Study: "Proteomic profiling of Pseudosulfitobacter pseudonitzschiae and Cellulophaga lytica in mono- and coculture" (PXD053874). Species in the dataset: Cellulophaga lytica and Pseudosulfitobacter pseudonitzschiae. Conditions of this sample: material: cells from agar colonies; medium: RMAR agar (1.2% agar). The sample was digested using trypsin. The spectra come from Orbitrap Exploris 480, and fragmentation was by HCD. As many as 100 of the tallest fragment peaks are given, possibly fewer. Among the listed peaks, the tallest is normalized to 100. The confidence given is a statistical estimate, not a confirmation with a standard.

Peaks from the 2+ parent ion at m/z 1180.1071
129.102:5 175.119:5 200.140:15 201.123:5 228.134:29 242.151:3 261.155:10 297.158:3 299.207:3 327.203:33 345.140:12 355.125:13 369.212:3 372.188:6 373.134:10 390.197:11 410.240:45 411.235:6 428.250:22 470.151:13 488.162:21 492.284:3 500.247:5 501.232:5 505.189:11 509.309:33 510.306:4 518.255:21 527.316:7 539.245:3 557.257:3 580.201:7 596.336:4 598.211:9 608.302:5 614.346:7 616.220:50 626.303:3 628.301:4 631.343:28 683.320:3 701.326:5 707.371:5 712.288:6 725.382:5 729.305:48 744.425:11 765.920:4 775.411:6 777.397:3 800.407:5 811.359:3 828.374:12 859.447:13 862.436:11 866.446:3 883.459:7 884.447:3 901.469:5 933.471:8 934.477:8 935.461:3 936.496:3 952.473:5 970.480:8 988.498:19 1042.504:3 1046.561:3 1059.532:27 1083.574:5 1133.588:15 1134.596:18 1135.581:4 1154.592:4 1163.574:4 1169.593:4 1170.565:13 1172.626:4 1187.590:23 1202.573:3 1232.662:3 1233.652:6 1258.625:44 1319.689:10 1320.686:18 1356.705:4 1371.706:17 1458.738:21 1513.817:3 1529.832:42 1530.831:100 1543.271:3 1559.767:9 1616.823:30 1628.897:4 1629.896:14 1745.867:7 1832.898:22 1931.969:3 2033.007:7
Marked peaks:
| m/z | ion |
|---|---|
| 261.16 | y2 +NK |
| 390.20 | y3 +E |
| 518.26 | y4 +Q |
| 631.34 | y5 +L |
| 744.43 | y6 +I |
| 859.45 | y7 +D |
| 1059.53 | y9 +AE |
| 1187.59 | y10 +Q |
| 1258.63 | y11 +A |
| 1458.74 | y13 +SL |
| 1559.77 | y14 +T |
| 1616.82 | y15 +G |
| 1745.87 | y16 +E |
| 1832.90 | y17 +S |
| 1931.97 | y18 +V |
| 2033.01 | y19 +T |
| 228.13 | b2 +NL |
| 327.20 | b3 +V |
| 428.25 | b4 +T |
| 527.32 | b5 +V |
| 614.35 | b6 +S |
| 800.41 | b8 +EG |
| 901.47 | b9 +T |
| 988.50 | b10 +S |
| 1172.63 | b12 +LA |
| 1371.71 | b14 +QA |
| 129.10 | y1-18 |
| 372.19 | y3-18 |
| 500.25 | y4-18 |
| 501.23 | y4-17 |
| 1042.50 | y9-17 |
| 1169.59 | y10-18 |
| 1170.57 | y10-17 |
| 410.24 | b4-18 |
| 509.31 | b5-18 |
| 596.34 | b6-18 |
| 725.38 | b7-18 |
| 883.46 | b9-18 |
| 884.45 | b9-17 |
| 970.48 | b10-18 |
| 1083.57 | b11-18 |
| 1154.59 | b12-18 |
| 200.14 | a2 |
| 299.21 | a3 |
| 201.12 | int. VT |
| 242.15 | int. LQ |
Best candidate: NLVTVSEGTSLAQAEDILQENK (high)
Molecular formula: C99H167N27O39
Calculated monoisotopic mass: 2358.1914 Da
Precursor error: +3.5 ppm
Matched intensity: 51%
Cleavages seen: 19 of 21
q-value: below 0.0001
Protein match: Inosine-5'-monophosphate dehydrogenase (guaB, F0RFY9)
Protein positions: 161-182
Organism: Cellulophaga lytica
Precursor neutral mass: 2358.200 Da
Stretches of unproven order: N1-L2, N21-K22